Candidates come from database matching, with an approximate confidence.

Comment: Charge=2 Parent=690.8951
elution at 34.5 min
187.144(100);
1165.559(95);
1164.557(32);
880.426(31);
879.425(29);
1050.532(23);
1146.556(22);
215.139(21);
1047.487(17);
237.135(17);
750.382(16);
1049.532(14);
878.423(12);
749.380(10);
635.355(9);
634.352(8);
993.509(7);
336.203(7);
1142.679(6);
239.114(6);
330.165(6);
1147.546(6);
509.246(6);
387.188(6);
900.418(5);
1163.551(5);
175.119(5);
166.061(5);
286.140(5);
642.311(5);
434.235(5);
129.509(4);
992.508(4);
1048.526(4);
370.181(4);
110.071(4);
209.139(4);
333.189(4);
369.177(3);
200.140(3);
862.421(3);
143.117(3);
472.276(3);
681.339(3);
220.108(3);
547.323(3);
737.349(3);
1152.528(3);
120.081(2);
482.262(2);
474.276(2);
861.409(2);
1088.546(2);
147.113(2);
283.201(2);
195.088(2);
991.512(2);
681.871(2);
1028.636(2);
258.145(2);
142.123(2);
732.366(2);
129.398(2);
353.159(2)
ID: THNATLILAEGLK
Confidence: probable, 90%
Modified residues: none
Molecular formula: C61H105N17O19
Calculated monoisotopic mass: 1379.7773 Da
Precursor error: -1.2 ppm
Explained intensity: 3%
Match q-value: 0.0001
Precursor neutral mass: 1379.776 Da
Stretches of unproven order: T1-H2, A4-L12
Ion assignments: immonium H at 110.071; y1 at 147.113; b2 at 239.114; b3 at 353.159; y10 at 1028.636; y11 at 1142.679
Likely co-fragmented peptide: TIDGLEDSLTSAR (2+, m/z 689.34): y1 at 175.119; b2 at 215.139; b3 at 330.165; y3 at 333.189; b4 at 387.188; y4 at 434.235; y5 at 547.323; y6 at 634.352; y7 at 749.380; y8 at 878.423; y9 at 991.512; y10 at 1048.526; y11 at 1163.551

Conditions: Sample organism: Scophthalmus maximus. The digestion used trypsin. Fragmentation by HCD; spectra measured on Q Exactive HF.